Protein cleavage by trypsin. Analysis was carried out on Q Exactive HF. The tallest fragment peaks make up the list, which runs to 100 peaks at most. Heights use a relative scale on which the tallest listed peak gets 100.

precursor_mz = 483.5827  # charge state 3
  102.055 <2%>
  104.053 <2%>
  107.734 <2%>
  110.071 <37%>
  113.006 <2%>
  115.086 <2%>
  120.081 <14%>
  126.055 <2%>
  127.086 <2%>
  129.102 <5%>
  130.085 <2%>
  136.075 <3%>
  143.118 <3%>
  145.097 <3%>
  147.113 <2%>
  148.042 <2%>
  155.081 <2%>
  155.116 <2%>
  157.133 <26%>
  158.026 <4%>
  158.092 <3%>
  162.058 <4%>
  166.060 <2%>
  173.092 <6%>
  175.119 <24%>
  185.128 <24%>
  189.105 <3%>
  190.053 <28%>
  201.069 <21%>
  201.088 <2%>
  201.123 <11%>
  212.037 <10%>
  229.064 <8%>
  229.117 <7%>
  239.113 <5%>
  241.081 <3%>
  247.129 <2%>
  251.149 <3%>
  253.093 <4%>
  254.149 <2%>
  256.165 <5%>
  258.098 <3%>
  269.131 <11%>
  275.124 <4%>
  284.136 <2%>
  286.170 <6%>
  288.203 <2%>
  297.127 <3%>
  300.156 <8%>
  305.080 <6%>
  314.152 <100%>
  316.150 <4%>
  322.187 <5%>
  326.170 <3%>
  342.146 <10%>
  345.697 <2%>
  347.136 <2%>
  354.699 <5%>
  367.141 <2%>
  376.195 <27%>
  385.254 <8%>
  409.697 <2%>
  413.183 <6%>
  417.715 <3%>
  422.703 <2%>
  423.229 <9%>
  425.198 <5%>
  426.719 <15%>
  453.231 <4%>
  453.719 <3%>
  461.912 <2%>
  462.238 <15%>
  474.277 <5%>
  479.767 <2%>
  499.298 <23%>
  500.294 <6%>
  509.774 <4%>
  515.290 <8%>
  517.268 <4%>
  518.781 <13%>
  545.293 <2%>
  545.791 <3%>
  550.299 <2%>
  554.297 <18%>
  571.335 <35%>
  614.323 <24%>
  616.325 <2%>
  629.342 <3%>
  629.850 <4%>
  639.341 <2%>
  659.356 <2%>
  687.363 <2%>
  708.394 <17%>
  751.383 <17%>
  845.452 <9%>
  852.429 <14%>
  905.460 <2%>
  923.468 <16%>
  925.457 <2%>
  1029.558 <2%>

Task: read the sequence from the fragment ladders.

The precursor ion at m/z 483.5827 carries charge 3+, so its neutral mass is 1447.726 Da.

For the y series, read from the C-terminus and start from water plus a proton (19.018):
y1 175.119: +156.101 = R
y2 288.203: +113.084 = L/I
y3 385.254: +97.051 = P
y4 499.298: +114.044 = N
y5 614.323: +115.025 = D
y6 751.383: +137.060 = H
y7 852.429: +101.046 = T
y8 923.468: +71.039 = A
Between the last y ion and the whole peptide (MH+): 525.27 = a gap of unknown composition

b series, N-terminal end first, starting from the mass of a proton (1.007):
b2 342.146: +341.139 = a gap, perhaps C(+125.05) + L/I
b3 413.183: +71.037 = A

Between the cleavages of b 413.183 and y 923.468, by the precursor mass: 113.09 = L/I

Putting the steps together: [gap 341.139]ALATHDNPLR. This is not a full sequence. Any L could be I.

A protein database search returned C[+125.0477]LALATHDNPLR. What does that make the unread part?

The gap of 341.139 is C[+125.0477]L, calculated 341.141.
Total: 1447.724 Da calculated, 1447.726 Da from the precursor.

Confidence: 99%
Peak labels:
a2 314.15
H immonium 110.07
y6++ 376.20
int LA-CO 157.13
y1 175.12
int LA 185.13
y5 614.32
y4 499.30
a1 201.07
y10++ 554.30
y6 751.38
y8 923.47
y8++ 462.24
y7++ 426.72
y7 852.43
y9++ 518.78
b2 342.15
y3 385.25
int AT 173.09
b3 413.18
int ALA 256.17
int TH 239.11
y8-H2O++ 453.23
int HD 253.09
y9-H2O++ 509.77
y1-NH3 158.09
y10-NH3++ 545.79
int AT-CO 145.10
y7-H2O++ 417.72
y8-NH3++ 453.72
int AT-H2O 155.08
y8-H2O 905.46
y2 288.20
y10-H2O++ 545.29